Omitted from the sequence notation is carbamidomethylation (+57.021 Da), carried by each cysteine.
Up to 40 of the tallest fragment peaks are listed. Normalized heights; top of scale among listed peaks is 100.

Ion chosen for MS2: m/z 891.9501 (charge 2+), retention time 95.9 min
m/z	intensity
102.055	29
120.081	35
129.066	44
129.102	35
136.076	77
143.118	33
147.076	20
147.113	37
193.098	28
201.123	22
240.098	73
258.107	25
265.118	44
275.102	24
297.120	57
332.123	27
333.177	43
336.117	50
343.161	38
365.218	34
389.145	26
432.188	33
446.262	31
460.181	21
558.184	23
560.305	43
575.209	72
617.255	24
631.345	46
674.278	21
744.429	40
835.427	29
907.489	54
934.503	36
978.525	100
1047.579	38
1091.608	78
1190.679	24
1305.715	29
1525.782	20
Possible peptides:
  EQGYDVIAYLANIGQ[Deamidated]K (0.99)
Modified residues: deamidation on Q15; Calculated monoisotopic mass: 1781.8836 Da; Matched intensity: 64%; From protein: Argininosuccinate synthase (ASS1, P00966); Residues: 26-41; Taxon: Homo sapiens; Precursor neutral mass: 1781.886 Da
Assigned peaks: 147.113: y1 | 333.177: y3 | 446.262: y4 | 560.305: y5 | 631.345: y6 | 744.429: y7 | 907.489: y8 | 978.525: y9 | 1091.608: y10 | 1190.679: y11 | 1305.715: y12 | 1525.782: y14 | 258.107: b2 | 129.102: y1-H2O | 240.098: b2-H2O | 297.120: b3-H2O | 460.181: b4-H2O | 575.209: b5-H2O | 674.278: b6-H2O | 102.055: a1 | 336.117: internal GYD | 136.076: Y immonium

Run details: Derived from Homo sapiens. Digestion was done with trypsin. Peptide fragmentation: HCD.